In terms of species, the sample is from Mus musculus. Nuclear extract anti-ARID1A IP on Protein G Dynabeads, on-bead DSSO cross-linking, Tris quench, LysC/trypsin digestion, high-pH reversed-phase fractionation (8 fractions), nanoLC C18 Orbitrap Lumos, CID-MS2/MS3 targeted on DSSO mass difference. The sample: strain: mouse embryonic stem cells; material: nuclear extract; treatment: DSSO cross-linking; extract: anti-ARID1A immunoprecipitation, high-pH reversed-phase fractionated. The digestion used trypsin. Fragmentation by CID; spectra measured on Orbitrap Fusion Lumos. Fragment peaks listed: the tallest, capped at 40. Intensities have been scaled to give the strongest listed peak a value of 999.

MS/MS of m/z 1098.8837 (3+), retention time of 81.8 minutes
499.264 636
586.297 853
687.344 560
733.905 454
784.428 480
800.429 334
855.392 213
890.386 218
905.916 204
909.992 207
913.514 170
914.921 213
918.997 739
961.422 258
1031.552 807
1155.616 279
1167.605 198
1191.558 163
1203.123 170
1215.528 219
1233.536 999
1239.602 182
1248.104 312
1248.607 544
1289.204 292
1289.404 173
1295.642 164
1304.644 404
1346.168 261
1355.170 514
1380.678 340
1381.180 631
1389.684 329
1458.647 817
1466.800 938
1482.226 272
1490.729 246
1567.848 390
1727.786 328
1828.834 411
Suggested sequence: FGAMGGGGPSAAGGGTPQPTATPTLNQLLTSPSS(-h2o)AR (0.20); or FGAMGGGGPSAAGGGTPQPTATPTLNQLLTSPS(-h2o)SAR (0.20)
Localization is not certain.
Neutral mass: 3293.629 Da
Ions assigned, taking the likeliest candidate:
y5: 499.264
y6: 586.297
y7: 687.344
y14^2: 733.905
y15^2: 784.428
y8: 800.429
b11: 890.386
y18-H2O^2: 909.992
y9: 913.514
y18^2: 918.997
b12: 961.422
y20^2: 1031.552
y11: 1155.616
y24^2: 1167.605
y25^2: 1203.123
b16-H2O: 1215.528
b16: 1233.536
b18: 1458.647
y14: 1466.800
y15: 1567.848
b21: 1727.786
b22: 1828.834